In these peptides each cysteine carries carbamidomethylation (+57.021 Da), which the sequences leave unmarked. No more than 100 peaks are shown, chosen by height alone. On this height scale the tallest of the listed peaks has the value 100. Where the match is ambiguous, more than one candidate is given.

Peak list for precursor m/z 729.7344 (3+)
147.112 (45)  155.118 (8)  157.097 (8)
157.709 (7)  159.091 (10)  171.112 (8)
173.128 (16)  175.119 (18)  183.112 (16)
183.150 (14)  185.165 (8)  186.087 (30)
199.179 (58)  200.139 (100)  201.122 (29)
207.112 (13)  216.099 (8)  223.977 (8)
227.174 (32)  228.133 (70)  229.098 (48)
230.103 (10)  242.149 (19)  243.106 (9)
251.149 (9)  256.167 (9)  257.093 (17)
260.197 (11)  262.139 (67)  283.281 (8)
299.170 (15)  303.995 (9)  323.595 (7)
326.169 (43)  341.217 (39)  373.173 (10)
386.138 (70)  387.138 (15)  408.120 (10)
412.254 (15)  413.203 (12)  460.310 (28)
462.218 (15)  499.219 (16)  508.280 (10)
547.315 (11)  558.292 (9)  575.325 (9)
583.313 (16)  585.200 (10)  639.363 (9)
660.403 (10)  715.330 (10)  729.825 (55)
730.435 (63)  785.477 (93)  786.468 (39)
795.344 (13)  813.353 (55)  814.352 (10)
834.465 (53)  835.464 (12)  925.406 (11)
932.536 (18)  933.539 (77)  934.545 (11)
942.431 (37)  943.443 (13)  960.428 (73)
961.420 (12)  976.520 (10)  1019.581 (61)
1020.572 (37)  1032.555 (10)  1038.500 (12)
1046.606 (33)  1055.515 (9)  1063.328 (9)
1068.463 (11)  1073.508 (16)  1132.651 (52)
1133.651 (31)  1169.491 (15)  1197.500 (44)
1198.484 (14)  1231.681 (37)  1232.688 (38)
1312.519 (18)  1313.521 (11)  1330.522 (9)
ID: NLIQNMNNIISFPLDSLLK - 99%
Modifications: none
Elemental formula: C98H163N25O29S
Calculated monoisotopic mass: 2186.1769 Da
Error: +2.0 ppm
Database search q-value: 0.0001
Protein: Arf-GAP with SH3 domain, ANK repeat and PH domain-containing protein 2 (ASAP2, O43150)
Protein positions: 114-132
Species: Homo sapiens
Precursor neutral mass: 2186.181 Da
Peak labels: 147.112 (y1); 200.139 (a2); 228.133 (b2); 260.197 (y2); 326.169 (internal-PLD); 341.217 (b3); 413.203 (internal-PLDS); 460.310 (y4); 583.313 (b5); 785.477 (y7); 925.406 (b8-NH3); 932.536 (y8); 942.431 (b8); 943.443 (b8 13C); 1019.581 (y9); 1038.500 (b9-NH3); 1055.515 (b9); 1132.651 (y10); 1133.651 (y10 13C)

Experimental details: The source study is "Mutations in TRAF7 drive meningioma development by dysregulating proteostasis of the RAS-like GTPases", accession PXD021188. The biological source of the sample is Homo sapiens. The protein sample was treated with trypsin for digestion. Acquired on Q Exactive HF.